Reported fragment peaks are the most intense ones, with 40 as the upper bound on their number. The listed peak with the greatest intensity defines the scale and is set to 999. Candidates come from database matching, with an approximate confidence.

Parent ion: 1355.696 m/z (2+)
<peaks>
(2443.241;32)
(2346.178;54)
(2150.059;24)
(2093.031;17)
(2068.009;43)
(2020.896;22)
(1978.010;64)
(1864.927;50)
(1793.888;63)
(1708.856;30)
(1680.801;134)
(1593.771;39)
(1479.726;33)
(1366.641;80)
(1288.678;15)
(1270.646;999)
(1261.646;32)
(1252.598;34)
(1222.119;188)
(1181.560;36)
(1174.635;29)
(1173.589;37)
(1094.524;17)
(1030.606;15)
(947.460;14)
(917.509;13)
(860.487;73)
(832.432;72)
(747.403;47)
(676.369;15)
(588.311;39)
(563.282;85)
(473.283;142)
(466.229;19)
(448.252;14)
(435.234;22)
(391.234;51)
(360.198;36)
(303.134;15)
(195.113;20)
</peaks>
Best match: AVPPPVGDLAISNINASFDMIDLGQR (0.99)
Modified residues: none
Monoisotopic mass: 2709.3796 Da
Explained intensity: 88%
Backbone bonds with an ion: 20 of 25
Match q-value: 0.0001
Taxon: Synechocystis sp.
Observed mass: 2709.377 Da
Residues the ladder does not order: A1-V2, P5-V6, M20-I21, G24-R26
Explained peaks: 195.11: int PP | 360.20: y3 | 391.23: int VPPP | 448.25: int PPPVG | 466.23: int PPVGD | 473.28: y4 | 563.28: int PPPVGD | 588.31: y5 | 832.43: y7 | 917.51: b10 | 947.46: y8 | 1094.52: y9 | 1173.59: y22++ | 1181.56: y10 | 1222.12: y23++ | 1252.60: y11 | 1261.65: y24-H2O++ | 1270.65: y24++ | 1366.64: y12 | 1479.73: y13 | 1593.77: y14 | 1680.80: y15 | 1793.89: y16 | 1864.93: y17 | 1978.01: y18 | 2093.03: y19 | 2150.06: y20 | 2346.18: y22 | 2443.24: y23

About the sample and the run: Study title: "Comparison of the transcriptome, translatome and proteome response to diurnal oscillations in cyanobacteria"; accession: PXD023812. Organism of origin: Synechocystis sp. PCC 6803 substr. GT-I. The sample: strain: PCC 6803 substrain GT-I; material: cells; medium: BG-11; setting: turbidostat photobioreactor, artificial day-night light regime, 7% CO2. Proteins were subjected to digestion with trypsin. Fragmentation: HCD; instrument: Q Exactive HF.